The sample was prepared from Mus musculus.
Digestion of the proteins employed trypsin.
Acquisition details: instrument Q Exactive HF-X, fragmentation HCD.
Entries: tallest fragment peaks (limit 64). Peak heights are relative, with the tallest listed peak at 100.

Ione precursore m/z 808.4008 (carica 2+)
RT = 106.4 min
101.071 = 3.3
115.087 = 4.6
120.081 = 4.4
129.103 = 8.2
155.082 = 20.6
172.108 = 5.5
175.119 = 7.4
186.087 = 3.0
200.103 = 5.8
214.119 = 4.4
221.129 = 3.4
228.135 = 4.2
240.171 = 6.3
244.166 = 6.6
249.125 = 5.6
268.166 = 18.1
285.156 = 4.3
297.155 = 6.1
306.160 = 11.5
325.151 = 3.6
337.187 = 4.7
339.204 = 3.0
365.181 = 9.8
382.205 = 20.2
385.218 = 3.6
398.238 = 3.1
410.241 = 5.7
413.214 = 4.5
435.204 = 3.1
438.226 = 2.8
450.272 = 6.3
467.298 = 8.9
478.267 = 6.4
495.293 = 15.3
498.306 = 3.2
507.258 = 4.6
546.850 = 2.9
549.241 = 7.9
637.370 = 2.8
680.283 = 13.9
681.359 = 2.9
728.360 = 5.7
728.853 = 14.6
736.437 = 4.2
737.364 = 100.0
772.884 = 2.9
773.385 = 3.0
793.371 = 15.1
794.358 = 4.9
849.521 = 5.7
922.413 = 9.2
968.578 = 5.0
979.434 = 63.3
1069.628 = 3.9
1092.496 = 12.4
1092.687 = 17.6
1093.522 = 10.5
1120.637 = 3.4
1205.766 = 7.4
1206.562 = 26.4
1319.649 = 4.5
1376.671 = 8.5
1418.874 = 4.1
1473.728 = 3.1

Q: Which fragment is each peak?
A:
175.119	y1 +R
306.160	y2 +M
435.204	y3 +E
549.241	y4 +N
680.283	y5 +M
793.371	y6 +I
922.413	y7 +E
979.434	y8 +G
1206.562	y10 +NL
1319.649	y11 +L
1376.671	y12 +G
1473.728	y13 +P
737.364	y13^2
772.884	y14^2 +A
297.155	b4
410.241	b5 +L
637.370	b7 +NL
728.360	y13-18^2
728.853	y13-17^2
507.258	b6-17
115.087	a2
155.082	internal PG
228.135	internal LN
268.166	internal PGL
285.156	internal GLN
339.204	internal APGL
398.238	internal GLNL
495.293	internal PGLNL
773.385	y14^2 13C

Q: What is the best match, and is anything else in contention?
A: AAPGLNLGEIMNEMR
Conf.: 99%
Lower-ranked matches: none

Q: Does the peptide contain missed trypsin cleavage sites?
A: Missed sites: 0.

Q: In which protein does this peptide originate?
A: Keratin, type I cytoskeletal 20 (Krt20, Q9D312), residues 236 to 250.

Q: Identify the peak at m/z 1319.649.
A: The ion y11 accounts for m/z 1319.649: the last 11 residues (LNLGEIMNEMR), charge 1+.